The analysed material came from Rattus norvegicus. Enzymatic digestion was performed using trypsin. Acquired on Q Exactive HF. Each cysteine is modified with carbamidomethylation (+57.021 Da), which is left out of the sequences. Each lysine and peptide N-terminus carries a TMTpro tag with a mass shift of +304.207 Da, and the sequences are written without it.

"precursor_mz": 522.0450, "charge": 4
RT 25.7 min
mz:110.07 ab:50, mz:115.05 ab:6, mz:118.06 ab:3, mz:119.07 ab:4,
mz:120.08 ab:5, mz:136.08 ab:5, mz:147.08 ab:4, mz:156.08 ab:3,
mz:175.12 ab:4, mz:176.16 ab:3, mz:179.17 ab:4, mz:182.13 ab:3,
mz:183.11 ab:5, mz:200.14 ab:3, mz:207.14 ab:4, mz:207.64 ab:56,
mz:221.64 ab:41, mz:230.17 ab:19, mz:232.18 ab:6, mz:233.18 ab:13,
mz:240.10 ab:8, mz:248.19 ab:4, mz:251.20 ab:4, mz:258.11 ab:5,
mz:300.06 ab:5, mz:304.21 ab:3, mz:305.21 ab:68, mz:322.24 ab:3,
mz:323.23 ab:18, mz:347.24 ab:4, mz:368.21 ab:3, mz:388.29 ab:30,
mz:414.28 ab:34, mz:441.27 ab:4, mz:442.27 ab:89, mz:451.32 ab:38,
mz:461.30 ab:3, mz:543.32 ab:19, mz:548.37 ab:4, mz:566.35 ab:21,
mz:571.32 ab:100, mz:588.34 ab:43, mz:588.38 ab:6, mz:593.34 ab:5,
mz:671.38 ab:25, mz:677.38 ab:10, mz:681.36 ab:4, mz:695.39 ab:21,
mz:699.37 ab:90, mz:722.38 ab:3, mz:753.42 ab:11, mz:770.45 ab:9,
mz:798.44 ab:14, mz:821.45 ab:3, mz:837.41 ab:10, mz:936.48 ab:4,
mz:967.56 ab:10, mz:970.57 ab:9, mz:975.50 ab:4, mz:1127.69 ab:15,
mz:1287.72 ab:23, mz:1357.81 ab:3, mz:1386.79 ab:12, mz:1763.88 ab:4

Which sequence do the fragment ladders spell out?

The precursor ion at m/z 522.0450 carries charge 4+, so its neutral mass is 2084.151 Da.

Stepping through the y ions from the C-terminus, beginning from water plus a proton (19.018):
y1 451.32: +432.30 = K(+304.21)
y2 566.35: +115.03 = D
y3 695.39: +129.04 = E
y4 1127.69: +432.30 = K(+304.21)
y5 1287.72: +160.03 = C(+57.02)
y6 1386.79: +99.07 = V
What is left from the last y ion to MH+: 698.37 = an unassigned stretch

b series, read from the N-terminus, starting from a proton (1.007):
b1 442.27: +441.26 = H with the terminal +304.21
b2 571.32: +129.05 = E
b3 699.37: +128.05 = Q
b4 798.44: +99.07 = V

Answer: the peptide is HEQVCKEDK, with calculated mass 2084.151 Da.

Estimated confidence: 0.99
Peak labels: 110.07: immonium H, 221.64: b1(2+), 240.10: int(EQ-H2O), 258.11: int(EQ), 305.21: cleaved tag, 414.28: a1, 442.27: b1, 451.32: y1, 543.32: a2, 566.35: y2, 571.32: b2, 593.34: int(CK), 671.38: a3, 677.38: y3-H2O, 681.36: b3-H2O, 695.39: y3, 699.37: b3, 722.38: int(CKE), 770.45: a4, 798.44: b4, 821.45: int(VCKE), 837.41: int(CKED), 1127.69: y4, 1287.72: y5, 1386.79: y6